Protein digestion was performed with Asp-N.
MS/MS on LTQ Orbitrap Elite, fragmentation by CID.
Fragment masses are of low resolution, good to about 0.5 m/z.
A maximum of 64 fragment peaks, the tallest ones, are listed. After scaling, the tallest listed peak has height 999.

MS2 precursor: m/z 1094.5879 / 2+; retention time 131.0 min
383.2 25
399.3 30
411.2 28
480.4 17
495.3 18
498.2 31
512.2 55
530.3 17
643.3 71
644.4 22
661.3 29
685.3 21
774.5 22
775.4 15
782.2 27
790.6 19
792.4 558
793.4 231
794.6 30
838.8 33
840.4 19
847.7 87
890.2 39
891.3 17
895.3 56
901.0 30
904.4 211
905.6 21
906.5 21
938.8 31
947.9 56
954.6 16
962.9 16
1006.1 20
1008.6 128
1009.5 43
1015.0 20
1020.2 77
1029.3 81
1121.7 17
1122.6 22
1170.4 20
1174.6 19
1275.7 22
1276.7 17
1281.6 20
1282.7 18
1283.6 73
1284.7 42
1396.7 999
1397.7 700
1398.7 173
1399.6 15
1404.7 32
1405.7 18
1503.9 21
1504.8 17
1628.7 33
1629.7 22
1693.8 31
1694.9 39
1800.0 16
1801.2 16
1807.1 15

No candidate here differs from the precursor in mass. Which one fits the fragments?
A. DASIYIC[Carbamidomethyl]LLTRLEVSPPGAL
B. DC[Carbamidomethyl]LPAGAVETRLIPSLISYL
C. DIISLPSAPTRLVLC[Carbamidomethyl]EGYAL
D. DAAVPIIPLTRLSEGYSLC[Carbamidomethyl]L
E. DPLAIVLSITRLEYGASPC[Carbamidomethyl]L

The peptide is DC[Carbamidomethyl]LPAGAVETRLIPSLISYL (B). Compare the matched b and y ions: 3 for A, 19 for B, 2 for C, 2 for D and 6 for E.

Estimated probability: 99%
Peak assignments: 495.3: y4, 792.4: y7, 1275.7: y11, 1404.7: y12, 1503.9: y13, 685.3: b7, 1283.6: b12, 1396.7: b13, 1693.8: b16, 847.7: b16²⁺, 904.4: b17²⁺, 1029.3: b19²⁺, 774.5: y7-H2O, 895.3: b9-H2O, 793.4: y7 iso1, 1276.7: y11 iso1, 1284.7: b12 iso1, 1397.7: b13 iso1, 1405.7: y12 iso1, 1504.8: y13 iso1, 1694.9: b16 iso1